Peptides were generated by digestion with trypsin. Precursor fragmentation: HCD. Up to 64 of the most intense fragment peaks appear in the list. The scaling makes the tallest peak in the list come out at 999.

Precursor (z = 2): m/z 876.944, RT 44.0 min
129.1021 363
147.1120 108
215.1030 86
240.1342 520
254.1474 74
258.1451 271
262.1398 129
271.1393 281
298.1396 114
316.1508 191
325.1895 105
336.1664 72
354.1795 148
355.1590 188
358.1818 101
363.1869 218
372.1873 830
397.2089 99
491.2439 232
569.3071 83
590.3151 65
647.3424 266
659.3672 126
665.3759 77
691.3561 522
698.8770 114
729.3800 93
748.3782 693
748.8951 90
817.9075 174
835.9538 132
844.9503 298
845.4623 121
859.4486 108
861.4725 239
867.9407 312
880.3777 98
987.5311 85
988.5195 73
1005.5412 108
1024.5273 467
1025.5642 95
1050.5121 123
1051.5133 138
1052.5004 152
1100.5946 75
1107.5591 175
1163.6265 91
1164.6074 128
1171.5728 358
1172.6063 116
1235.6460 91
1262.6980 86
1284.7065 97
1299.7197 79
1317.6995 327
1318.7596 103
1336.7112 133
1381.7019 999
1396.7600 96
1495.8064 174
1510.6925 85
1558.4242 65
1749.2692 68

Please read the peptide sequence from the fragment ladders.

The neutral mass of the precursor (m/z 876.944, 2+) is 1751.873 Da.

Reading from the C-terminal end, the y series starts at water plus a proton (19.018):
y1 147.1120: +128.0942 = K
y2 262.1398: +115.0278 = D
y3 363.1869: +101.0471 = T
y4 491.2439: +128.0570 = Q
y5 590.3151: +99.0712 = V
y6 647.3424: +57.0273 = G
y7 748.3782: +101.0358 = T
y8 861.4725: +113.0943 = L/I
y9 1024.5273: +163.0548 = Y
y10 1171.5728: +147.0455 = M(+15.99)
y12 1381.7019: +210.1291 = a gap consistent with L/I + P
End of the y ladder to MH+: 371.18 = a gap, left open

b series from the N-terminal end, starting value H+ (1.007):
b2 258.1451: +257.1378 = a gap consistent with E + K, or R + T
b3 372.1873: +114.0422 = N

Reading, N- to C-terminus: [257.1378 Da]N[210.1291 Da]M(+15.99)YLTGVQTDK (unresolved stretches are given as masses). Each L may be isoleucine.

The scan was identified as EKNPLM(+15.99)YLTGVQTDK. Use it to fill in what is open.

The gap of 257.1378 is EK, calculated 257.138.
The gap of 210.1291 is PL, calculated 210.137.
The peptide's calculated mass is 1751.876 Da.

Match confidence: 99%
Marked peaks: y12 at 1381.70 | b3 at 372.19 | y7 at 748.38 | y12²⁺ at 691.36 | b2-H2O at 240.13 | y9 at 1024.53 | y1-H2O at 129.10 | y10 at 1171.57 | y12-CH4SO at 1317.70 | p-H2O²⁺ at 867.94 | p-CH4SO²⁺ at 844.95 | b2 at 258.15 | y6 at 647.34 | y8 at 861.47 | y4 at 491.24 | y3 at 363.19 | b3-NH3 at 355.16 | b3-H2O at 354.18 | y2 at 262.14 | y1 at 147.11 | NPL internal at 325.19 | PLM(+15.99) internal at 358.18 | y5 at 590.32